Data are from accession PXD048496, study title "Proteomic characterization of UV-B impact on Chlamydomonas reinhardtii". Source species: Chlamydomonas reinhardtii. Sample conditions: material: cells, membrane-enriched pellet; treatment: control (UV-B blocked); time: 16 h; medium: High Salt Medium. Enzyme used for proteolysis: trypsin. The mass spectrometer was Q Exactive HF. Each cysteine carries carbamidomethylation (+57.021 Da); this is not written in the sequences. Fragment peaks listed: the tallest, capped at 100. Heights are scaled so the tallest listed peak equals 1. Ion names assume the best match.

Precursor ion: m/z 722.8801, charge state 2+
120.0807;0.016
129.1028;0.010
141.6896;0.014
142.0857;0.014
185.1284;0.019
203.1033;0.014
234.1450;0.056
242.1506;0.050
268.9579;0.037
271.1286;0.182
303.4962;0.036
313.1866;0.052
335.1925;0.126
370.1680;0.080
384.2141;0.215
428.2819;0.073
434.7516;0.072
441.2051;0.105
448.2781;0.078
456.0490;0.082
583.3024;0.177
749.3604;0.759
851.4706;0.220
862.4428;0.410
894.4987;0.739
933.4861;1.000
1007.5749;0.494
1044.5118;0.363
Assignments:
* 234.15 = y2 +SK
* 335.19 = y3 +T
* 448.28 = y4 +I
* 749.36 = y7 +ADD
* 862.44 = y8 +I
* 933.49 = y9 +A
* 142.09 = b1 +[+27.9949]-L
* 271.13 = b2 +E
* 384.21 = b3 +I
* 583.30 = b5 +QA
* 129.10 = y1-H2O
* 1044.51 = y10-NH3
* 185.13 = int AI
* 242.15 = int IQ
* 313.19 = int IQA
Interpretation: [+27.9949]-LEIQAIADDITSK
Assignment confidence: very likely, 90%
Modified residues: formylation on the N-terminus
Theoretical neutral mass: 1443.7457 Da
Precursor mass error: -0.0 ppm
Share of listed intensity explained: 64%
Protein: Cytochrome b6 (petB, Q00471)
Residues whose order the peaks leave open: A7-D9, S12-K13